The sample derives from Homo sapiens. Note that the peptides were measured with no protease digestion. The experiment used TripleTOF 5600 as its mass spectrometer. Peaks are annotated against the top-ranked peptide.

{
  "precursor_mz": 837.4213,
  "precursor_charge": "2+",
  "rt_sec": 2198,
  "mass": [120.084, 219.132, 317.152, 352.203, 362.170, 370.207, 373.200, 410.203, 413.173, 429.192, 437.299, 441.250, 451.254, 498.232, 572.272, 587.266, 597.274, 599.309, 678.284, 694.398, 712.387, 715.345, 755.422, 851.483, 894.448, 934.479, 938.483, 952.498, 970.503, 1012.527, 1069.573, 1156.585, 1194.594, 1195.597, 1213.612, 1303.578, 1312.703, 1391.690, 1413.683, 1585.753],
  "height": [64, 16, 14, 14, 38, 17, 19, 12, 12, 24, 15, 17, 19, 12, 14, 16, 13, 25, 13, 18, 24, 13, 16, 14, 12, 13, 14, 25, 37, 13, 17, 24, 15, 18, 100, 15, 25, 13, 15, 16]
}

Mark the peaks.
370.21 (y3 +HTL), 441.25 (y4 +A), 599.31 (y6 +SA), 712.39 (y7 +L), 970.50 (y9 +EE), 1069.57 (y10 +V), 1156.59 (y11 +S), 1213.61 (y12 +G), 362.17 (b3 +DVF), 352.20 (y3-H2O), 694.40 (y7-H2O), 1195.60 (y12-H2O)

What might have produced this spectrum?
DVFVGSVEELSAAHTL (0.99)

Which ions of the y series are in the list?
y3, y4, y6, y7, y9, y10, y11 and y12.

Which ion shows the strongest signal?
The peak at m/z 1213.612 is the ion y12, which here means the last 12 residues (GSVEELSAAHTL), charge 1+.

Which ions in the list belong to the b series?
b3.

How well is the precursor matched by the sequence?
Error -1.7 ppm vs. calculated m/z 837.4227.